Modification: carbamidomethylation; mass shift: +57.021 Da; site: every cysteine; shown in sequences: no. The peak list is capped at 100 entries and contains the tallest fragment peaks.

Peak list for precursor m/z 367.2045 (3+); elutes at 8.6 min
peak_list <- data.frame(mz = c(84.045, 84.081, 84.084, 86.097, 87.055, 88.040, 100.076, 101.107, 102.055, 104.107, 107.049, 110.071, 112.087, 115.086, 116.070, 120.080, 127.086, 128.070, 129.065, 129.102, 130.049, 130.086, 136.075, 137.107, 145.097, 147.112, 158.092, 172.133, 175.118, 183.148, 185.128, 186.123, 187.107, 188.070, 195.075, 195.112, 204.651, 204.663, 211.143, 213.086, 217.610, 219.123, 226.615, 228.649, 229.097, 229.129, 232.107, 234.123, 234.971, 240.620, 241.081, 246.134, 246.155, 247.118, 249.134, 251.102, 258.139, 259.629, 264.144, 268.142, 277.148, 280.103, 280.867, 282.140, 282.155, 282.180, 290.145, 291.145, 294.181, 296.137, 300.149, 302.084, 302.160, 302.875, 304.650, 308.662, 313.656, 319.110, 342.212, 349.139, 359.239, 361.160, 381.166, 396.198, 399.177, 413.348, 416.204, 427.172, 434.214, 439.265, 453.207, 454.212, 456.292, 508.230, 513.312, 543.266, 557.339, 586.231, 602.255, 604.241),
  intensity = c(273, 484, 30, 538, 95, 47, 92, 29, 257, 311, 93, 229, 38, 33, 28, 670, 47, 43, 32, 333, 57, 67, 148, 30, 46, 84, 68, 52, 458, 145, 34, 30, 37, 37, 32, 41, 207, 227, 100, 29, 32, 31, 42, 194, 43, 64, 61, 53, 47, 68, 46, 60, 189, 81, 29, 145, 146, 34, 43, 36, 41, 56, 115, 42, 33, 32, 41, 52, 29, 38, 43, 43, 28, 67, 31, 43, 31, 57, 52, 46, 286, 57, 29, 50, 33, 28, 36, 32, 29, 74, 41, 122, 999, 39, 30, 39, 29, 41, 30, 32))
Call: KH(ox)NFTPLAR [75%]
Observed mass: 1098.592 Da
Explained peaks: 456.292 y4; 120.080 imm. F; 86.097 imm. L/I; 84.081 imm. K-NH3; 175.118 y1; 359.239 y3; 110.071 imm. H; 228.649 y4²⁺; 246.155 y2; 183.148 int PL-CO; 211.143 int PL; 87.055 imm. N; 439.265 y4-NH3; 158.092 y1-NH3; 229.129 y2-NH3; 342.212 y3-NH3; 396.198 b3; 264.144 b2-H2O; 543.266 b4; 112.087 imm. R-NH3; 185.128 int LA; 282.155 b2; 282.180 int PLA; 313.656 b5-H2O²⁺; 557.339 y5; 101.107 a1

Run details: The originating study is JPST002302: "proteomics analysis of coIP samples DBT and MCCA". Organism: Mus musculus. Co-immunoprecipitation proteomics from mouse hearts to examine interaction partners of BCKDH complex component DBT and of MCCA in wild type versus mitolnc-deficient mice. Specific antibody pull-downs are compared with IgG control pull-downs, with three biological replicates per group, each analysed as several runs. Experimental condition: treatment: anti-MCCA antibody pull-down. Enzyme: trypsin. Instrument: Q Exactive; fragmentation: HCD.